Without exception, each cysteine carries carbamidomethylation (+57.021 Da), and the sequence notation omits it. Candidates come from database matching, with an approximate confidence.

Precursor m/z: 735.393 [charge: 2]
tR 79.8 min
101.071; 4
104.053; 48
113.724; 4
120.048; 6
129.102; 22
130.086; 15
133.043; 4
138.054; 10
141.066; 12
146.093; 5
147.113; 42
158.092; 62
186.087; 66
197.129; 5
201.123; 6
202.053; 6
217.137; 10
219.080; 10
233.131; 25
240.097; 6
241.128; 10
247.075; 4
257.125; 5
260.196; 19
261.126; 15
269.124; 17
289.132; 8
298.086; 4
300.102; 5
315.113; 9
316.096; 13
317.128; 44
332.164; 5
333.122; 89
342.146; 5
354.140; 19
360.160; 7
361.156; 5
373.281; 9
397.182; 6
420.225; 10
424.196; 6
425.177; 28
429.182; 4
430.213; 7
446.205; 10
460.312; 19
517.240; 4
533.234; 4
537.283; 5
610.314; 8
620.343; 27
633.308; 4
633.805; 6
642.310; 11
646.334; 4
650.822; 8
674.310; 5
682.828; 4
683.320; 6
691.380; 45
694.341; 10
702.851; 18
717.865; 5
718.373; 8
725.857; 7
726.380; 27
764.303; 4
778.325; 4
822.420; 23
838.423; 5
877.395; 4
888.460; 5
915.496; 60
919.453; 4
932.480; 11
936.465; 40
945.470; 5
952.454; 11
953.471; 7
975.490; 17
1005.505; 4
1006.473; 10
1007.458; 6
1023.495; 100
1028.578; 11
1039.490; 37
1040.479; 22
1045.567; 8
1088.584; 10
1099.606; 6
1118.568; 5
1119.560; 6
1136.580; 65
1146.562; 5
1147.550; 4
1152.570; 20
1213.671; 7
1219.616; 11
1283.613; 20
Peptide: QQNALPN(+0.98)GLICLK
Confidence: probable, 95%
Monoisotopic mass: 1468.7708 Da
Share of listed intensity explained: 20%
Residues whose order the peaks leave open: P6-I10
Explained peaks: 915.496 y8, 147.113 y1, 425.177 b4-NH3, 726.380 parent-H2O++, 129.102 y1-H2O, 354.140 b3-NH3, 260.196 y2, 130.086 y1-NH3, 1028.578 y9, 420.225 y3, 1213.671 y11, 240.097 b2-NH3, 1099.606 y10, 424.196 b4-H2O, 257.125 b2, 537.283 b5-H2O, 919.453 b9-H2O, 133.043 imm. C(cam), 101.071 a1

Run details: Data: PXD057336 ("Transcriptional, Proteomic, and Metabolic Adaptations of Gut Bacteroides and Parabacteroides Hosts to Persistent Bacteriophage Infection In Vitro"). Proteins were proteolysed with trypsin. The spectra come from Orbitrap Exploris 480, and fragmentation was by HCD.